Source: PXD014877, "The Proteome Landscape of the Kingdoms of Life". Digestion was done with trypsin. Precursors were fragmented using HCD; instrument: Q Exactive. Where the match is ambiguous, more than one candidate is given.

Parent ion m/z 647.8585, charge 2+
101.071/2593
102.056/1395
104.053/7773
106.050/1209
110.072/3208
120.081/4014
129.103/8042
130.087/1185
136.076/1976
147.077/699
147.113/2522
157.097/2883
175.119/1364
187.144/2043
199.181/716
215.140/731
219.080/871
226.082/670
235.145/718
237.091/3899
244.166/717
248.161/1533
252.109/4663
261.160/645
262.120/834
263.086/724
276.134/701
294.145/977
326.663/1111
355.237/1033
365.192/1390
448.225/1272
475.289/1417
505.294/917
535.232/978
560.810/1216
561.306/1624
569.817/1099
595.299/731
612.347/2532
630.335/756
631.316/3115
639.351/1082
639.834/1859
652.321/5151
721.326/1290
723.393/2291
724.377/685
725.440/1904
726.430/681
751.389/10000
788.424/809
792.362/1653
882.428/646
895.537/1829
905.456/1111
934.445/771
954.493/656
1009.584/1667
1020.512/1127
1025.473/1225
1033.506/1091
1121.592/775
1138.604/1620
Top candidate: GVENGLLHNLTK
Match probability: 99%
Not ruled out: none
Monoisotopic mass: 1293.7041 Da; Error: -1.3 ppm; Backbone bonds with an ion: 7 of 11; Protein match: Establishment of sister chromatid cohesion N-acetyltransferase 1 (ESCO1, A0A8V0XRI7); Location: 504-515; Species: Gallus gallus; Measured neutral mass: 1293.702 Da
Fragment ions: immonium E (102.06), immonium H (110.07), a2 (129.10), y1-NH3 (130.09), y1 (147.11), b2 (157.10), y2 (248.16), int(LHN) (365.19), y4 (475.29), y9 2+ (505.29), y10-H2O 2+ (560.81), y10-NH3 2+ (561.31), y10 2+ (569.82), y5 (612.35), precursor-NH3 2+ (639.35), y8 (895.54), y9 (1009.58), y10-NH3 (1121.59)